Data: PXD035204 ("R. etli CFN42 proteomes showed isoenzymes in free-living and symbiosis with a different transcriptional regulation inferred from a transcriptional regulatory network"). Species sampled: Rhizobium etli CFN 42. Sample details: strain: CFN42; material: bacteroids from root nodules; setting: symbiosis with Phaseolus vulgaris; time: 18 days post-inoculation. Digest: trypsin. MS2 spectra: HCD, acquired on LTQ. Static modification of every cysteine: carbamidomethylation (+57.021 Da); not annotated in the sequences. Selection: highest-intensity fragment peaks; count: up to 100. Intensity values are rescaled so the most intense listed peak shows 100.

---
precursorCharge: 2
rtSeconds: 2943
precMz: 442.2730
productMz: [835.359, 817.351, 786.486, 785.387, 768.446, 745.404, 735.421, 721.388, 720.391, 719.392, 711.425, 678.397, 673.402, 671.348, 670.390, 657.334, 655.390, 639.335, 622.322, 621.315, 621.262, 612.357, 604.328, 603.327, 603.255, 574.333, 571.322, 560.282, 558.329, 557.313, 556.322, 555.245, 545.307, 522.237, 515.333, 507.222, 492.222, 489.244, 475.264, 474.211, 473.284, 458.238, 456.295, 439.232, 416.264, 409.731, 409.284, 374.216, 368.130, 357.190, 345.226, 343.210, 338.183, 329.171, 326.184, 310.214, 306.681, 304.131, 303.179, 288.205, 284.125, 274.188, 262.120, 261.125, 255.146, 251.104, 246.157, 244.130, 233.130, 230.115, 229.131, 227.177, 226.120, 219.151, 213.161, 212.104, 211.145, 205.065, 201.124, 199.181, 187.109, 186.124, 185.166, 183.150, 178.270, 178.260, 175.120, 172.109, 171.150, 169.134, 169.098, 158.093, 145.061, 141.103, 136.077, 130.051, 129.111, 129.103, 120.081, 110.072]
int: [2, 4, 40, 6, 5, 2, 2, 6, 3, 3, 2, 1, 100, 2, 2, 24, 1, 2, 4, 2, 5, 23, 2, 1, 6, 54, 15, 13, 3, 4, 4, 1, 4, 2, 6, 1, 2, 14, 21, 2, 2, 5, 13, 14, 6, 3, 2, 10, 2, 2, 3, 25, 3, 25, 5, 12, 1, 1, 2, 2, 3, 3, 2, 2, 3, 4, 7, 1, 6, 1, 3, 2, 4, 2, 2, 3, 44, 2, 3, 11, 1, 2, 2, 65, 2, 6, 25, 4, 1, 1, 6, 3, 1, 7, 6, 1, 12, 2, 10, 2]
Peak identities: y1 +R at 175.120, y2 +A at 246.157, y3 +Q at 374.216, y4 +T at 475.264, y5 +V at 574.333, y6 +V at 673.402, y7 +L at 786.486, b2 +PL at 211.145, b3 +V at 310.214, b4 +V at 409.284, y1-NH3 at 158.093, y2-NH3 at 229.131, y3-NH3 at 357.190, y4-NH3 at 458.238, y5-H2O at 556.322, y6-H2O at 655.390, a2 at 183.150, LV-CO internal at 185.166, VT internal at 201.124, TQ-H2O internal at 212.104, LV internal at 213.161, TQ internal at 230.115
Suggested sequence: PLVVTQAR, probability 0.99
Modifications: none; Formula: C39H70N12O11; Mass error: +3.1 ppm; Explained intensity: 51%; Bond coverage: 7 of 7; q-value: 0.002; Protein match: Probable multidrug ABC transporter, ATP binding protein (RHE_CH00171, Q2KDU0); Observed mass: 882.531 Da